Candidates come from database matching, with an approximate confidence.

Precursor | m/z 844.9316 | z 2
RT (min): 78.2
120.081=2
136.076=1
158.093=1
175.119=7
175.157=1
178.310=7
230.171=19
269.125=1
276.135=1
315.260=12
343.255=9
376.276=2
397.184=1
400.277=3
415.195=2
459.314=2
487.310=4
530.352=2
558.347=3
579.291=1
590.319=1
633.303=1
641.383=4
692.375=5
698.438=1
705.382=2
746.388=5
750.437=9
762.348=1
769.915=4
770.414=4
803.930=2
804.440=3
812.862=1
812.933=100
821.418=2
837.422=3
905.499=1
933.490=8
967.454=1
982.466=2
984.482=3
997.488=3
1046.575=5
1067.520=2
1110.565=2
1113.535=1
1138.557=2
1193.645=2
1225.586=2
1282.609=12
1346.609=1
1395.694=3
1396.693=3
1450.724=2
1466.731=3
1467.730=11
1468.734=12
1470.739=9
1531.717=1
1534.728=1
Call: [+229.1629]-IGSAM[+15.9949]YELFQER
Probability correct: 0.99
Could also be: none in contention
Mods: a TMT 6/10/11-plex tag on the N-terminus and oxidation on M5
Elemental formula: C72[13C]4H118N17[15N]O23S
Matched intensity: 69%
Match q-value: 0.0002
Taxon: Arabidopsis thaliana
Measured neutral mass: 1687.849 Da
Ions assigned: 120.081 Imm-F; 136.076 Imm-Y; 158.093 y1-NH3; 175.119 y1; 230.171 whole tag; 315.260 a1; 343.255 b1; 400.277 b2; 415.195 y3-NH3; 459.314 a3; 487.310 b3; 530.352 a4; 558.347 b4; 579.291 y4; 641.383 b5-CH4SO; 692.375 y5; 705.382 b5; 812.933 parent-CH4SO(2+); 821.418 y6; 933.490 b7-CH4SO; 967.454 y7-NH3; 984.482 y7; 997.488 b7; 1046.575 b8-CH4SO; 1067.520 y8-CH4SO; 1110.565 b8; 1138.557 y9-CH4SO; 1193.645 b9-CH4SO; 1225.586 y10-CH4SO; 1282.609 y11-CH4SO; 1346.609 y11

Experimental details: The sample derives from Arabidopsis thaliana. Sample details: strain: Col-4; material: seedlings; genotype: wild type; medium: half-strength Murashige and Skoog, 1% sucrose, agar; fraction: 5. Enzyme used for proteolysis: trypsin. Acquisition: HCD on Orbitrap Fusion Lumos.